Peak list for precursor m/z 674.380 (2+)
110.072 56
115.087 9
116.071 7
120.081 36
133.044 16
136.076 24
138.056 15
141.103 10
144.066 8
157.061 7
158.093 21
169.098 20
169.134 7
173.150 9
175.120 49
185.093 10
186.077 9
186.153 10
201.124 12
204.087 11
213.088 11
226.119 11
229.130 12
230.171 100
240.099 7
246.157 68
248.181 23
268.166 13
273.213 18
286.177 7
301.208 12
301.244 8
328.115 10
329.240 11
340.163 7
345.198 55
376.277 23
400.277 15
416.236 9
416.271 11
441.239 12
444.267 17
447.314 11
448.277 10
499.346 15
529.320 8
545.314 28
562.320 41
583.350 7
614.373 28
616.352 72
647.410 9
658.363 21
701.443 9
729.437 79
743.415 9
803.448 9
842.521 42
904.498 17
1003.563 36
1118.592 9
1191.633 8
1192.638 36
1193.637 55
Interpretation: [TMT6plex]-N[Deamidated]VTALLMEAR 0.99
Modifications: a TMT 6/10/11-plex tag on the N-terminus and deamidation on N1; Elemental formula: C55[13C]4H103N14[15N]O18S; Bond coverage: 8 of 9; Organism: Mus musculus
Identified fragments: 230.171 [tag ion], 729.437 [b5], 616.352 [b4], 246.157 [y2], 345.198 [b1], 175.120 [y1], 842.521 [b6], 1003.563 [y9], 545.314 [b3], 158.093 [y1-17], 444.267 [b2], 904.498 [y8], 268.166 [int TAL-18], 229.130 [y2-17], 416.271 [a2], 701.443 [a5], 803.448 [y7], 286.177 [int TAL]

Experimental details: The sample was taken from Mus musculus.